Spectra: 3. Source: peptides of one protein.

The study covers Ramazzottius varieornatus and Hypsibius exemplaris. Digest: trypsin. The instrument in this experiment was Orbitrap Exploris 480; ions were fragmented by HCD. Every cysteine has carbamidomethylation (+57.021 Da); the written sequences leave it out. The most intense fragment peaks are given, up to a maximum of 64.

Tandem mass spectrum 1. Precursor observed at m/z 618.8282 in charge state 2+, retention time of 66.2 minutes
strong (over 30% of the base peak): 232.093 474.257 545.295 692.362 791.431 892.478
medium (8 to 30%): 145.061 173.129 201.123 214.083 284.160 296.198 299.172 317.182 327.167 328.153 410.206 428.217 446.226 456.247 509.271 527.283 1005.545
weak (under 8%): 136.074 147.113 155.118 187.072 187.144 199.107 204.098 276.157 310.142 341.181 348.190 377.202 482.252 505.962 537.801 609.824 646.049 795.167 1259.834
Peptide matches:
1) SGSLTVFAPTEK (99%)
Explained peaks: 147.113 y1 +K, 276.157 y2 +E, 377.202 y3 +T, 474.257 y4 +P, 791.431 y7 +VFA, 892.478 y8 +T, 145.061 b2 +SG, 232.093 b3 +S, 446.226 b5 +LT, 545.295 b6 +V, 692.362 b7 +F, 456.247 y4-H2O, 537.801 y10-H2O++, 214.083 b3-H2O, 327.167 b4-H2O, 428.217 b5-H2O, 527.283 b6-H2O, 204.098 a3, 609.824 precursor-H2O++, 173.129 int(SL-CO), 199.107 int(PT), 201.123 int(SL), 310.142 int(PTE-H2O), 328.153 int(PTE), 348.190 int(TVF)

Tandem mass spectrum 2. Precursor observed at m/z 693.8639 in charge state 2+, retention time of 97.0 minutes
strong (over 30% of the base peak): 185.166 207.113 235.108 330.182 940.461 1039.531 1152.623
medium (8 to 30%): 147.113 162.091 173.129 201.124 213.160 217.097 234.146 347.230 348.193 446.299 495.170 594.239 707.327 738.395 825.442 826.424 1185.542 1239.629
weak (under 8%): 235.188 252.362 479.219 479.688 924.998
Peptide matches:
1) FSLVDSYEVISK (99%)
Explained peaks: 147.113 y1 +K, 234.146 y2 +S, 347.230 y3 +I, 446.299 y4 +V, 738.395 y6 +YE, 825.442 y7 +S, 940.461 y8 +D, 1039.531 y9 +V, 1152.623 y10 +L, 235.108 b2 +FS, 348.193 b3 +L, 217.097 b2-H2O, 330.182 b3-H2O, 207.113 a2, 173.129 int(SL-CO), 185.166 int(LV-CO), 201.124 int(SL), 213.160 int(LV), 495.170 int(DSYE)

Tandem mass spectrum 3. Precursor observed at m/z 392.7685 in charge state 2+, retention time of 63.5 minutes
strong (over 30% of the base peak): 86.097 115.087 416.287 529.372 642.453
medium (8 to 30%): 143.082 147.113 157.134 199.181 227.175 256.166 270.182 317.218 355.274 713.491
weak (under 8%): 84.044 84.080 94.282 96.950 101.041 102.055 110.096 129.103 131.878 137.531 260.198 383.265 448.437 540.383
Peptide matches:
1) AAILVGLK (99%)
Explained peaks: 147.113 y1 +K, 260.198 y2 +L, 317.218 y3 +G, 416.287 y4 +V, 529.372 y5 +L, 642.453 y6 +I, 713.491 y7 +A, 143.082 b2 +AA, 256.166 b3 +I, 129.103 y1-H2O, 115.087 a2, 199.181 int(IL-CO), 227.175 int(IL), 270.182 int(LVG), 383.265 int(ILVG), 84.080 imm. K-NH3, 86.097 imm. L/I

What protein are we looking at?
FAS1 domain-containing protein (BV898_11321, A0A1W0WH06, Hypsibius exemplaris).

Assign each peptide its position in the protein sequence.
AAILVGLK (88-95), FSLVDSYEVISK (211-222), SGSLTVFAPTEK (244-255).

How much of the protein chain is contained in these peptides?
They cover 32 of 374 residues (9%).